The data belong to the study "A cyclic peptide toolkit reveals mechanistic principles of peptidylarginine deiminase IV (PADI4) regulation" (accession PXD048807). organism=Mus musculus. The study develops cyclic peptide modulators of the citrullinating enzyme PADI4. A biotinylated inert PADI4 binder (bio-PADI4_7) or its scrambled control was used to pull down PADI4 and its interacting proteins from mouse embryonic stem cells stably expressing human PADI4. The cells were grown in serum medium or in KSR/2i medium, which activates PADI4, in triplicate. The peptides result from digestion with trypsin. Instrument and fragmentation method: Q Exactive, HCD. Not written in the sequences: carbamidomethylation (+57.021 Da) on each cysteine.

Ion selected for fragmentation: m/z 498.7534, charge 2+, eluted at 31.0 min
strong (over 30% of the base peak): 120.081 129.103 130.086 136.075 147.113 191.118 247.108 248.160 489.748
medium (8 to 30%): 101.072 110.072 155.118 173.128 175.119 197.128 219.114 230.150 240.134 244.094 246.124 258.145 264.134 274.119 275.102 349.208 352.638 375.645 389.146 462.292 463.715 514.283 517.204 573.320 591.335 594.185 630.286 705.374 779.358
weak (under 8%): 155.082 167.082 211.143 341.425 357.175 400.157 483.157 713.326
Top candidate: QYNELTTK
Match confidence: 0.99
Mods: none
Elemental formula: C43H69N11O16
Calculated monoisotopic mass: 995.4924 Da
Mass error: -0.1 ppm
Intensity explained: 56%
Backbone bonds with an ion: 6 of 7
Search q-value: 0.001
From protein: Centrosomal protein of 290 kDa (Cep290, Q6A078)
Position in protein: 962-969
Taxon: Mus musculus
Neutral mass: 995.492 Da
Fragment ions:
* 147.113 = y1
* 248.160 = y2
* 349.208 = y3
* 462.292 = y4
* 591.335 = y5
* 705.374 = y6
* 129.103 = y1-H2O
* 130.086 = y1-NH3
* 230.150 = y2-H2O
* 573.320 = y5-H2O
* 274.119 = b2-H2O
* 275.102 = b2-NH3
* 389.146 = b3-NH3
* 517.204 = b4-H2O
* 630.286 = b5-H2O
* 101.072 = a1
* 264.134 = a2
* 489.748 = p-H2O^2
* 244.094 = NE internal
* 357.175 = NEL internal
* 136.075 = Imm-Y